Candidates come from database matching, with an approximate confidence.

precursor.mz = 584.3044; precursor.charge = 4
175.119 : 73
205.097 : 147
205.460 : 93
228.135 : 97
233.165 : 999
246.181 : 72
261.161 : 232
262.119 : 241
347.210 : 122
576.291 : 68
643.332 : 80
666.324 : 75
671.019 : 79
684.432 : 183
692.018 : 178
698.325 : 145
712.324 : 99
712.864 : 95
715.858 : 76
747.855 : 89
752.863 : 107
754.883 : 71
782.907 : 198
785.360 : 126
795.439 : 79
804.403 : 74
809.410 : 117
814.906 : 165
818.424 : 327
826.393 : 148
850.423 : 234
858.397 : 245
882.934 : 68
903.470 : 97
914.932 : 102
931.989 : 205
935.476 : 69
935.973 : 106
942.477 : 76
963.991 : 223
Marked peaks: 246.18 = y2 | 850.42 = y7 | 712.86 = y13^2 | 814.91 = y15^2 | 935.48 = y18^2 | 963.99 = y19^2 | 261.16 = b2 | 782.91 = y15-CH4SO^2 | 931.99 = y19-CH4SO^2 | 903.47 = b10-CH4SO | 233.17 = a2 | 228.14 = internal GGL | 262.12 = internal FGG | 935.97 = y18^2 isotope
Suggested sequence: FLFGGLAGM(+15.99)GATVFVQPLDLVK, carrying a calcium ion in place of two protons (+37.947 Da) at an undetermined site
How sure: 0.40

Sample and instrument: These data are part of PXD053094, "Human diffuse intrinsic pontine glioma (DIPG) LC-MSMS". Taxon: Homo sapiens. Protease used: trypsin. How were the spectra acquired? On Q Exactive HF, using HCD.